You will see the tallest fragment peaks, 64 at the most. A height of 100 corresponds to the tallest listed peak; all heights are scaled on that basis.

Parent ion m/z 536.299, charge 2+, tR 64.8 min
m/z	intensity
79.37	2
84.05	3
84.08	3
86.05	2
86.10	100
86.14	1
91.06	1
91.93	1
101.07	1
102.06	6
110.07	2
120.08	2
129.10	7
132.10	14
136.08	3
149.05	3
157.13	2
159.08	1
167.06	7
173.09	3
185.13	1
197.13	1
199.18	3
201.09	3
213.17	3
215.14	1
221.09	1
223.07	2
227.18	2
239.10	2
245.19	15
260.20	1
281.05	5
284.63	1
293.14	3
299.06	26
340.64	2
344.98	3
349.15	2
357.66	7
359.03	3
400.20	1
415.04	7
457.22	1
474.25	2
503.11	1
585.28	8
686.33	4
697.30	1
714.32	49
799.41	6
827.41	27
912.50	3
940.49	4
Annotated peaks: 132.10: y1, 245.19: y2, 400.20: b3, 457.22: b4, 585.28: b5, 293.14: b5(2+), 714.32: b6, 357.66: b6(2+), 827.41: b7, 940.49: b8, 227.18: y2-18, 284.63: b5-17(2+), 697.30: b6-17, 349.15: b6-17(2+), 686.33: a6, 799.41: a7, 912.50: a8, 84.05: immonium E-18, 86.10: immonium L/I, 101.07: immonium Q, 102.06: immonium E
Top candidate: RENGQEILL - secure
Calculated monoisotopic mass: 1070.5720 Da | Explained intensity: 71% | Cleavages seen: 6 of 8 | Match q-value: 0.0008 | Protein: Chromodomain-helicase-DNA-binding protein 2 (CHD2, O14647) | Residues: 776-784 | Measured neutral mass: 1070.583 Da | Residues the ladder does not order: R1-N3

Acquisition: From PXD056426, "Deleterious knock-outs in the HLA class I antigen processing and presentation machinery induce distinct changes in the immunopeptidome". Sample source (organism): Homo sapiens. Experimental condition: strain: HAP1; material: cultured cells; extract: HLA class I immunopeptides (W6/32 immunoprecipitation). The spectra come from peptides that were not subjected to protease digestion. Setup: Q Exactive HF, HCD.